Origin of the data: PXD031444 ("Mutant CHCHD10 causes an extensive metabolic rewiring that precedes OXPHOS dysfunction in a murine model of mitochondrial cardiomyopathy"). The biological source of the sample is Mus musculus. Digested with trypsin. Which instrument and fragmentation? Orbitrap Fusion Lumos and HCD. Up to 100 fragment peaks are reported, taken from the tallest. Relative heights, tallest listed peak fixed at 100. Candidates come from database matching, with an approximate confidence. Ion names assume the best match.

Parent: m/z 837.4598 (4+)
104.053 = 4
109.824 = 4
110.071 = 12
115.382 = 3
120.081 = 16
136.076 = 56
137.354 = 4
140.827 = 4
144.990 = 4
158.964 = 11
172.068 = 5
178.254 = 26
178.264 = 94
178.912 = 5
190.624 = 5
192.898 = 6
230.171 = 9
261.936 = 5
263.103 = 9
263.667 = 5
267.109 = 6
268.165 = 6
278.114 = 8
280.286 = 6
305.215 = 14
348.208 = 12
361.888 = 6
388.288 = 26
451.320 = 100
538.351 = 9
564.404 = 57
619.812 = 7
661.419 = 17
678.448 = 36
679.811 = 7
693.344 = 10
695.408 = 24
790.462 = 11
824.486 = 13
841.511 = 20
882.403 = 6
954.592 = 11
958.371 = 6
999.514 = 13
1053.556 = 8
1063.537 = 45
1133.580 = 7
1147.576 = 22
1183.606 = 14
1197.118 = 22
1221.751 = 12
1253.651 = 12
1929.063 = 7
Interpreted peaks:
mz,ion
104.053,imm(M)
110.071,imm(H)
120.081,imm(F)
136.076,imm(Y)
263.103,b2
267.109,int. HE
268.165,int. PAV
278.114,int. YN
305.215,tag ion
348.208,b3^2+
451.320,y1
564.404,y2
661.419,y3-NH3
678.448,y3
693.344,b9^2+
695.408,b3
790.462,int. DK(tmtpro)IE
824.486,y4-NH3
841.511,y4
954.592,y5
1063.537,b15^2+
1147.576,b17^2+
1183.606,b7
1197.118,b18^2+
1221.751,y8
1253.651,b19^2+
Call: FDK(tmtpro)IEDMAMLTFLHEPAVLYNLK(tmtpro)
Confidence in the match: near certain
Mods: a TMTpro tag on K3 and a TMTpro tag on K23 | Formula: C143[13C]14H246N30[15N]4O41S2 | Monoisotopic mass: 3345.8002 Da | Mass error: +2.9 ppm | Intensity explained: 66% | Neutral mass: 3345.810 Da